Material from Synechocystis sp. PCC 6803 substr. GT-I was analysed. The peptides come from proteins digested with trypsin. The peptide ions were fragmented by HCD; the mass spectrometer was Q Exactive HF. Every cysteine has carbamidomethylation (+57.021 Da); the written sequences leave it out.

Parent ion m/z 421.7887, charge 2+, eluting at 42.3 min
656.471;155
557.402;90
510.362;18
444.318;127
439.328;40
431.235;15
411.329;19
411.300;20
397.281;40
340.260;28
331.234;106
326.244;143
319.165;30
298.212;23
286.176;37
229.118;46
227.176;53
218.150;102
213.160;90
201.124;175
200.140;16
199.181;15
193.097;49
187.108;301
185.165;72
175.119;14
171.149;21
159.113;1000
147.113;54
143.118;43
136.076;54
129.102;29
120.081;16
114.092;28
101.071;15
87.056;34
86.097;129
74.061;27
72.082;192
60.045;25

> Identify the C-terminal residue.
Residue: lysine (K).

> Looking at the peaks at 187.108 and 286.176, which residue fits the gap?
Spacing 99.068 -> valine (V), residue mass 99.068.

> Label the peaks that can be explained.
147.113: y1+ +K
218.150: y2+ +A
331.234: y3+ +L
444.318: y4+ +L
557.402: y5+ +I
656.471: y6+ +V
187.108: b2+ +SV
286.176: b3+ +V
129.102: y1-H2O+
200.140: y2-H2O+
201.124: y2-NH3+
60.045: a1+
159.113: a2+
185.165: int. VI-CO
199.181: int. IL-CO
213.160: int. VI
227.176: int. IL
298.212: int. LLA
326.244: int. VIL
340.260: int. ILL
411.300: int. ILLA
439.328: int. VILL
72.082: V immonium
86.097: L/I immonium

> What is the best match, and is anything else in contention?
SVVILLAK
ID confidence: high, 99%

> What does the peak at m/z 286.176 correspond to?
The signal at m/z 286.176 is annotated b3+: the first 3 residues (SVV), charge 1+.

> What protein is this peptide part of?
Glycogen operon protein GlgX (glgX, P73608), residues 700 to 707.

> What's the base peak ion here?
It is a2+ at m/z 159.113: the first 2 residues (SV), charge 1+, minus CO.

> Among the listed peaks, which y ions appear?
y1, y2, y3, y4, y5 and y6.